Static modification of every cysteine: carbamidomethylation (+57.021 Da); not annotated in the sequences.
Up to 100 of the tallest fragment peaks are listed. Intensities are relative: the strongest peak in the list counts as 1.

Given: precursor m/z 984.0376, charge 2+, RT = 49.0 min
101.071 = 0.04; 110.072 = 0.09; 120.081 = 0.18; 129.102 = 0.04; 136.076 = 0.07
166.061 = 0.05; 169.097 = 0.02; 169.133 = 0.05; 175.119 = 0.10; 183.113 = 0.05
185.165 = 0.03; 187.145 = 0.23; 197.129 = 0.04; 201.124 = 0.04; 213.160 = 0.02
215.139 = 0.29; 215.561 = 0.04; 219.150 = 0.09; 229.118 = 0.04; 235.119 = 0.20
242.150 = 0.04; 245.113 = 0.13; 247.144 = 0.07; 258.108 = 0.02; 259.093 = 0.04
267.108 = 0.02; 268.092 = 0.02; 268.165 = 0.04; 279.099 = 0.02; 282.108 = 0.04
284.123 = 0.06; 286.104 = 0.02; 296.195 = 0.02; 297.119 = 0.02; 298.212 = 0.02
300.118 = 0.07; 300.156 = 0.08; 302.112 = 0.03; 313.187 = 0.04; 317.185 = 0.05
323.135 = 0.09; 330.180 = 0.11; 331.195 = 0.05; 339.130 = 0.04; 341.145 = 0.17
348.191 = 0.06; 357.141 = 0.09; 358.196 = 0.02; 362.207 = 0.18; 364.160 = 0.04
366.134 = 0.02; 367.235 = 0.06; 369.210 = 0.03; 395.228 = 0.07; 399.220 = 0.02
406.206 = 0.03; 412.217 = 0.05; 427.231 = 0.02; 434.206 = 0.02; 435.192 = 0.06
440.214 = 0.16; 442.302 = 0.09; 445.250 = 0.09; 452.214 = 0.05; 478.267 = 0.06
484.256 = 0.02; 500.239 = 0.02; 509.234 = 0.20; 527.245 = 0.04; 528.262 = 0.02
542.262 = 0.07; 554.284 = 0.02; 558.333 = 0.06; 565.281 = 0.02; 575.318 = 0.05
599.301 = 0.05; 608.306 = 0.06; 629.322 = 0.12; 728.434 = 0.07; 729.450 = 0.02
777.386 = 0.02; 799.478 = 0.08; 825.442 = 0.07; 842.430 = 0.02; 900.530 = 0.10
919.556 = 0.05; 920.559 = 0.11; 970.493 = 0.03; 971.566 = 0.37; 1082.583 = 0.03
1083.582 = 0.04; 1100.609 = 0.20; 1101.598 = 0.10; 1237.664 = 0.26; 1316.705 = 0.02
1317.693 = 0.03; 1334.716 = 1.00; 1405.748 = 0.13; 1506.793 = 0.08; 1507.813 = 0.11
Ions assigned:
175.119 → y1
445.250 → y4
558.333 → y5
728.434 → y7
799.478 → y8
900.530 → y9
971.566 → y10
1100.609 → y11
1237.664 → y12
1334.716 → y13
1405.748 → y14
1506.793 → y15
215.139 → b2
362.207 → b3
1082.583 → y11-H2O
1083.582 → y11-NH3
1316.705 → y13-H2O
1317.693 → y13-NH3
197.129 → b2-H2O
187.145 → a2
169.097 → int(AP)
183.113 → int(VT-H2O)
201.124 → int(VT)
219.150 → int(FV-CO)
235.119 → int(PH)
242.150 → int(AGI)
247.144 → int(FV)
267.108 → int(HE)
330.180 → int(FVT-H2O)
348.191 → int(FVT)
364.160 → int(PHE)
110.072 → immonium H
120.081 → immonium F
Possible sequences:
- TIFVTAPHEATAGIIGVNR: 99%
Theoretical neutral mass: 1966.0636 Da; Matched intensity: 56%; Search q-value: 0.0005; Residues the ladder does not order: T1-I2, G13-I14, G16-N18

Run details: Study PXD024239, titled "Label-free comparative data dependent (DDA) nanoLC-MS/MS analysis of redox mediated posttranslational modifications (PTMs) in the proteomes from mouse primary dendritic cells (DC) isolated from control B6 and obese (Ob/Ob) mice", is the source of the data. In terms of species, the sample is from Mus musculus. Enzyme used for proteolysis: trypsin. Mass spectrometer: Q Exactive HF.